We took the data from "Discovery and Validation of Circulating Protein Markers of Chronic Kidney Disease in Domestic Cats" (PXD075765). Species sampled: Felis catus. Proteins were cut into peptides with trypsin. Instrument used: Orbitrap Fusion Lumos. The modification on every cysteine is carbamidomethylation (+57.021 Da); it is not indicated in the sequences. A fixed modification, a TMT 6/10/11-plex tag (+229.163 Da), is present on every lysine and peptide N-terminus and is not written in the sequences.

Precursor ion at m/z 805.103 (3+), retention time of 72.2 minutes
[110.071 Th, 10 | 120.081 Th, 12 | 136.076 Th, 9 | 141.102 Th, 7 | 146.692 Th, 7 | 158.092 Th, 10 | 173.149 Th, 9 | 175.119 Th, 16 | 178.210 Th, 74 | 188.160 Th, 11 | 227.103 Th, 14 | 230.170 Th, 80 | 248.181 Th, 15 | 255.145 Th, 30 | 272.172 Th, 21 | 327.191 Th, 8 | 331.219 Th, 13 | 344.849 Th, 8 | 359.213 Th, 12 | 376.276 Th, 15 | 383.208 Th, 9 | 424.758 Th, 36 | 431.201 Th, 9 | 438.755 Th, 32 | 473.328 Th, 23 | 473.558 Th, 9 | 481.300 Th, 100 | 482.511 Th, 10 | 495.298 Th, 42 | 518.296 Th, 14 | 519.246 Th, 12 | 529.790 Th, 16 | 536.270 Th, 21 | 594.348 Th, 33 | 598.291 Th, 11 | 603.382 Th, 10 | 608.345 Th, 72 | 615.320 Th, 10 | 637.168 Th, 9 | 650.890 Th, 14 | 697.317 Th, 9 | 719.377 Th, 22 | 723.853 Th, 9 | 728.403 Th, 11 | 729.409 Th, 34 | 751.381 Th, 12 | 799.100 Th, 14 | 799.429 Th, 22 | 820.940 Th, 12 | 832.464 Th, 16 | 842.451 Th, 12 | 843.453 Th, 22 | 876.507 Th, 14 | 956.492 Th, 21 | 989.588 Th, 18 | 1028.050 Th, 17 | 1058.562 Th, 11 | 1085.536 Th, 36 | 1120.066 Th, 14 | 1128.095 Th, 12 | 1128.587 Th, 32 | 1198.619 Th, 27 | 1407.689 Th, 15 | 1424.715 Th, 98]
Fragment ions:
175.119,y1 +R
272.172,y2 +P
615.320,y5 +NTQ
728.403,y6 +L
842.451,y7 +N
956.492,y8 +N
1085.536,y9 +E
1198.619,y10 +I
1424.715,y12 +PE
1028.050,y15^2+ +CKI
359.213,b1 +E
519.246,b2 +C
876.507,b3 +K
438.755,b3^2+
989.588,b4 +I
495.298,b4^2+
608.345,b6^2+ +PE
729.409,b8^2+ +IE
843.453,b10^2+ +NN
158.092,y1-NH3
255.145,y2-NH3
383.208,y3-NH3
598.291,y5-NH3
1407.689,y12-NH3
331.219,a1
799.100,precursor-H2O^3+
799.429,precursor-NH3^3+
227.103,internal PE
518.296,internal CK
697.317,internal PEIENN
230.170,cleaved tag
Proposed peptide: ECKIPEIENNLNTQPR - 99%
Modifications: only the fixed ones
Calculated mass: 2412.2837 Da
Backbone bonds with an ion: 12 of 15
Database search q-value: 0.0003
Neutral mass: 2412.287 Da